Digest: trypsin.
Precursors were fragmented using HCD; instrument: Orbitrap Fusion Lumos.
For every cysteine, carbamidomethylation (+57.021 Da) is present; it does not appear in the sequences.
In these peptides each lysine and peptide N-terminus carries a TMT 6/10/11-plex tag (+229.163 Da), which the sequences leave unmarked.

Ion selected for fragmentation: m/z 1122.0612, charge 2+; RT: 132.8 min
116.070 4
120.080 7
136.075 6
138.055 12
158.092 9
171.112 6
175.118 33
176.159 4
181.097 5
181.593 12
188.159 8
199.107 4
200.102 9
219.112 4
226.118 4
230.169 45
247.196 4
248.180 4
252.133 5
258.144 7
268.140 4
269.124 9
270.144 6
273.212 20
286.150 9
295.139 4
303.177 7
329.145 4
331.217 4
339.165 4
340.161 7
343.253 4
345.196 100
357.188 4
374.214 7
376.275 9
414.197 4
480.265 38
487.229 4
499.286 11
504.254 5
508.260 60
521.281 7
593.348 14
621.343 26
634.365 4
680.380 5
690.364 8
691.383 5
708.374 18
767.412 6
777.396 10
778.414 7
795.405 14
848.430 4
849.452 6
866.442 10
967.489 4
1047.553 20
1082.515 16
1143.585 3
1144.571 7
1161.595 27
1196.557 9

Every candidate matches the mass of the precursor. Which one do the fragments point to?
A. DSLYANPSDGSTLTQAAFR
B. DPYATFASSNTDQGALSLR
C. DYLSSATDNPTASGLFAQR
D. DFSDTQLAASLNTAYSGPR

C; DYLSSATDNPTASGLFAQR. Series b and y, matched ions: 3 for A, 5 for B, 19 for C and 2 for D.

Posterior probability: 0.99
Peaks accounted for: {"175.118": "y1+", "303.177": "y2+", "374.214": "y3+", "521.281": "y4+", "634.365": "y5+", "691.383": "y6+", "778.414": "y7+", "849.452": "y8+", "1047.553": "y10+", "1161.595": "y11+", "345.196": "b1+", "508.260": "b2+", "621.343": "b3+", "708.374": "b4+", "795.405": "b5+", "866.442": "b6+", "967.489": "b7+", "1082.515": "b8+", "1196.557": "b9+", "158.092": "y1-NH3+", "286.150": "y2-NH3+", "357.188": "y3-NH3+", "504.254": "y4-NH3+", "1143.585": "y11-H2O+", "1144.571": "y11-NH3+", "690.364": "b4-H2O+", "777.396": "b5-H2O+", "848.430": "b6-H2O+", "480.265": "a2+", "593.348": "a3+", "680.380": "a4+", "767.412": "a5+", "171.112": "internal-GL", "181.097": "internal-PT-H2O", "199.107": "internal-PT", "200.102": "internal-AQ", "219.112": "internal-FA", "252.133": "internal-PTA-H2O", "258.144": "internal-SGL", "270.144": "internal-PTA", "414.197": "internal-PTASG", "120.080": "Imm-F", "136.075": "Imm-Y", "230.169": "whole tag"}